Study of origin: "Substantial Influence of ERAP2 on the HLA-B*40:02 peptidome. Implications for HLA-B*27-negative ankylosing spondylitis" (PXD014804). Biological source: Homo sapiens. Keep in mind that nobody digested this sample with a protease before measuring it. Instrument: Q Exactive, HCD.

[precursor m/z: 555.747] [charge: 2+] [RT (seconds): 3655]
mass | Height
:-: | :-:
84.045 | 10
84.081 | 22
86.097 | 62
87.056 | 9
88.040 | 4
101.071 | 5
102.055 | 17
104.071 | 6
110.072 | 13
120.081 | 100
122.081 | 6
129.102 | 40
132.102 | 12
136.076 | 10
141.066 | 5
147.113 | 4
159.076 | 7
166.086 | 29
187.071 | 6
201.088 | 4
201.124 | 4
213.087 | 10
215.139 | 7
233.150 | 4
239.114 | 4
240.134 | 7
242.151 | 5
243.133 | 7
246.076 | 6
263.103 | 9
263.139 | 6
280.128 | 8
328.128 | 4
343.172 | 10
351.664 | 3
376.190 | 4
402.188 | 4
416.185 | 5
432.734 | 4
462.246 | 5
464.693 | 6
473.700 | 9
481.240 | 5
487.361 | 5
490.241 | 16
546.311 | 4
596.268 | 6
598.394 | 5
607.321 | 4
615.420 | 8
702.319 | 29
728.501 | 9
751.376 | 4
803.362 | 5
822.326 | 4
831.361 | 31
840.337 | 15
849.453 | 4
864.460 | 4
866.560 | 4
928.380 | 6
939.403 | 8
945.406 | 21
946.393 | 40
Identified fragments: imm E-H2O (84.05); imm N (87.06); imm D (88.04); imm E (102.06); imm F (120.08); a2 (159.08); y1 (166.09); b2 (187.07); y2-NH3 (263.10); y2 (280.13); b3 (343.17); b6^2+ (351.66); b7^2+ (416.19); a4 (462.25); b8-NH3^2+ (464.69); b4 (490.24); b6 (702.32); a7 (803.36); b7 (831.36); b8-NH3 (928.38); b8 (945.41)
Peptide: GERFPDENF
ID confidence: 99%
Modified residues: none
Formula: C49H67N13O17
Calculated mass: 1109.4778 Da
Intensity explained: 46%
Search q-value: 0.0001
Taxon: Homo sapiens
Observed mass: 1109.479 Da
Stretches of unproven order: G1-E2, P5-D6